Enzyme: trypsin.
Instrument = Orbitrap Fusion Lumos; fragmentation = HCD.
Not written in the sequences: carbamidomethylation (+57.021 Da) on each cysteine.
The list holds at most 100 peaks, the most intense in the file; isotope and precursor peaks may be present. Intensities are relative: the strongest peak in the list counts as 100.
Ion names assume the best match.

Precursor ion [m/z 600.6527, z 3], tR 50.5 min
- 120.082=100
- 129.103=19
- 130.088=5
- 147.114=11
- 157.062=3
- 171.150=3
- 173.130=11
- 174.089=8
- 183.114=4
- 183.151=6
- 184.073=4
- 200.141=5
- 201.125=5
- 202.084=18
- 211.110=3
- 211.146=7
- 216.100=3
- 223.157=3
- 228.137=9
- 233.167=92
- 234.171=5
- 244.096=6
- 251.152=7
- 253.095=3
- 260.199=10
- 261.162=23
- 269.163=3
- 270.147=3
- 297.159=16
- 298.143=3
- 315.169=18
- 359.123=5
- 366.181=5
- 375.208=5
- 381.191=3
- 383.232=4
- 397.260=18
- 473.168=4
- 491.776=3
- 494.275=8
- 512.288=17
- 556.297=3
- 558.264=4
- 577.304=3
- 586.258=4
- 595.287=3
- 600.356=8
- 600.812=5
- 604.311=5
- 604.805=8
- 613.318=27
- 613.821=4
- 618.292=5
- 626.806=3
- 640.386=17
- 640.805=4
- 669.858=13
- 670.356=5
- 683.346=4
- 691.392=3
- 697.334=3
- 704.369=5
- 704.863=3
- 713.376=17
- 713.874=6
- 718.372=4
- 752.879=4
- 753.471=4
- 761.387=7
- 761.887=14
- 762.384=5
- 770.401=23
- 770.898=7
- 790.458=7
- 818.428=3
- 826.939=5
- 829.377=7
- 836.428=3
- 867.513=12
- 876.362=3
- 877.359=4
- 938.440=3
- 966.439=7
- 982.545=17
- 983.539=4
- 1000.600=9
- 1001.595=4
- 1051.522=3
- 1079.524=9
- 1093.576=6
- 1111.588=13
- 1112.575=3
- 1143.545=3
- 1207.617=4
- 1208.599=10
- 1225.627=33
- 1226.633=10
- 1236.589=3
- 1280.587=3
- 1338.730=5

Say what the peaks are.
y1 (147.11); y2 (260.20); y3 (397.26); y4 (512.29); y5 (640.39); y6 (753.47); y7 (867.51); y8 (982.55); y8++ (491.78); y9 (1111.59); y9++ (556.30); y10 (1225.63); y10++ (613.32); y11 (1338.73); y11++ (669.86); y12++ (713.38); y13++ (770.40); y14++ (826.94); b2 (261.16); b3 (375.21); y1-H2O (129.10); y1-NH3 (130.09); y4-H2O (494.28); y9-H2O (1093.58); y10-H2O (1207.62); y10-NH3 (1208.60); y10-H2O++ (604.31); y10-NH3++ (604.81); y12-H2O++ (704.37); y13-H2O++ (761.39); y13-NH3++ (761.89); y14-NH3++ (818.43); b10-NH3 (1143.55); a2 (233.17); int(SI-CO) (173.13); int(NS-CO) (174.09); int(SI-H2O) (183.11); int(NS-H2O) (184.07); int(LN-CO) (200.14); int(SI) (201.13); int(NS) (202.08); int(NE-CO) (216.10); int(HI-CO) (223.16); int(LN) (228.14); int(NE) (244.10); int(HI) (251.15); int(DH) (253.10); int(LNS-H2O) (297.16); int(LNS) (315.17); int(NED) (359.12); int(DHI) (366.18); int(KDH) (381.19); int(NEDN) (473.17); F immonium (120.08); a2 isotope (234.17); y10++ isotope (613.82); y11++ isotope (670.36); y12++ isotope (713.87); y13-NH3++ isotope (762.38); y13++ isotope (770.90); y10 isotope (1226.63)

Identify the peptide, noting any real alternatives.
FLNSINEDNIKDHIK
Confidence: confident, 99%
Close rivals: none close

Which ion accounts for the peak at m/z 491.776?
What appears at m/z 491.776 is y8++, namely the last 8 residues (DNIKDHIK), charge 2+.